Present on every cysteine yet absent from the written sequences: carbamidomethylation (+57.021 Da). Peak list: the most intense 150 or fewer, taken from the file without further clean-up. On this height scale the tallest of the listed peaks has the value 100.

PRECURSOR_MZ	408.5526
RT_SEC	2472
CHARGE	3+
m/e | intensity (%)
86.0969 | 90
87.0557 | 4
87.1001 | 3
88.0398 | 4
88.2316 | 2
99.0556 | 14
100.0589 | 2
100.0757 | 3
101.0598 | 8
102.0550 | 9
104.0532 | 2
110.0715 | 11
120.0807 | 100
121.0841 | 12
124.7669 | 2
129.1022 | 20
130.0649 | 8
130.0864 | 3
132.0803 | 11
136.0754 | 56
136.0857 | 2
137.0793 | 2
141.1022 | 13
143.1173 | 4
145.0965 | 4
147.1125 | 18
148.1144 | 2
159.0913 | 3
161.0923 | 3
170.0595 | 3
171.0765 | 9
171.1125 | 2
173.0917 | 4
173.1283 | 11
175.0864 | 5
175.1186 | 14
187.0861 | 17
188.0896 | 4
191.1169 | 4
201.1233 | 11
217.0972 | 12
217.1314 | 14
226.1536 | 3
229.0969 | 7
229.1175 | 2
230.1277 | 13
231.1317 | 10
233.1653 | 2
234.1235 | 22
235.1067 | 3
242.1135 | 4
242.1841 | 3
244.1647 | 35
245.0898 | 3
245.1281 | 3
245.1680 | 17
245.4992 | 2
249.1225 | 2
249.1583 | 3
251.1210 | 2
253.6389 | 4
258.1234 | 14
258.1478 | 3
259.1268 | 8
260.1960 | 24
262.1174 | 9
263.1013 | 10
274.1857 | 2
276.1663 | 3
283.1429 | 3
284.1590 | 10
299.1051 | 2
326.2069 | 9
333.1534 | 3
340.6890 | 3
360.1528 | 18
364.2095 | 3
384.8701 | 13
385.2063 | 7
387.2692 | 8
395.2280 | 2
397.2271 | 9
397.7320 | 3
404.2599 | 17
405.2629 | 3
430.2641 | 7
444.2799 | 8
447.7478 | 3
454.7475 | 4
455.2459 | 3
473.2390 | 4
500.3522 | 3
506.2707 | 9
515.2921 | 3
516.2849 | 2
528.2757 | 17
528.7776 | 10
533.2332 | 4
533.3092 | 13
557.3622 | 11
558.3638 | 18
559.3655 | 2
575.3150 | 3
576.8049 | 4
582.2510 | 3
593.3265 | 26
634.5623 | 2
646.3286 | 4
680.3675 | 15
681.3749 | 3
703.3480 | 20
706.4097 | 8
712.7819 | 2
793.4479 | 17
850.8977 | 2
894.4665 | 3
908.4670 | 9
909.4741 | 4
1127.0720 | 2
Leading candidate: APFDLFETRK
ID confidence: confident
Mods: none
Chemical formula: C57H86N14O16
Error: +1.1 ppm
Explained intensity: 41%
Backbone bonds with an ion: 8 of 9
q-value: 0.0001
Protein match: Heat shock protein HSP90 (TGGT1_288380, A0A125YVB6)
Protein positions: 324-333
Taxon: Toxoplasma gondii
Precursor neutral mass: 1222.636 Da
Peaks accounted for:
- Imm-L/I, 86.0969
- Imm-L/I+i, 87.1001
- Imm-D, 88.0398
- Imm-E, 102.0550
- Imm-F, 120.0807
- Imm-F+i, 121.0841
- y1-H2O, 129.1022
- y1-NH3, 130.0864
- a2, 141.1022
- y1, 147.1125
- y1+i, 148.1144
- y4-H2O²⁺, 258.1478
- y5²⁺, 340.6890
- int PFD, 360.1528
- y9³⁺, 384.8701
- y9³⁺+i, 385.2063
- y6²⁺, 397.2271
- y6²⁺+i, 397.7320
- y3, 404.2599
- y3+i, 405.2629
- y7²⁺, 454.7475
- y7²⁺+i, 455.2459
- int PFDL, 473.2390
- y4-H2O, 515.2921
- y4-NH3, 516.2849
- y8²⁺, 528.2757
- y8²⁺+i, 528.7776
- y4, 533.3092
- y9²⁺, 576.8049
- y5, 680.3675
- y5+i, 681.3749
- y6, 793.4479
- y7, 908.4670
- y7+i, 909.4741

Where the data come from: Source species: Toxoplasma gondii GT1. Digestion of the proteins employed trypsin. Instrument for these spectra: Q Exactive Plus.